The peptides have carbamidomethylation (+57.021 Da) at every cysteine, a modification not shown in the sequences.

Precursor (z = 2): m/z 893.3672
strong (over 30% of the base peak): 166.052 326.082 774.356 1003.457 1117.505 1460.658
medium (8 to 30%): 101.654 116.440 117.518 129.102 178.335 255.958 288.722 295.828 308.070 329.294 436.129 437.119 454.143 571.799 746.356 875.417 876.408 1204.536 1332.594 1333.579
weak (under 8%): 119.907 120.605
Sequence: RGEGTCITQNSQQCM(+15.99)
Certainty: very high
Other contenders: none in contention
PTMs: oxidation on M15
Formula: C66H112N24O28S3
Theoretical neutral mass: 1784.7240 Da
Observed mass: 1784.720 Da
Specificity: one end was not made by the enzyme
Stretches of unproven order: R1-I7
Marked peaks: 326.08 y2, 1003.46 b9, 774.36 b7, 1117.51 b10, 1460.66 b13, 166.05 y1, 1332.59 b12, 436.13 y3-18, 454.14 y3, 437.12 y3-17, 746.36 a7, 875.42 b8, 308.07 y2-18, 1204.54 b11

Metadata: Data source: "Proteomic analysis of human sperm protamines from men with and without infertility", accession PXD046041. Species: Homo sapiens. Conditions of this sample: material: sperm; extract: acid-extracted protamines, gel bands of protamine 1 and 2. The proteins underwent chymotrypsin digestion. For these measurements the instrument was Orbitrap Fusion Lumos.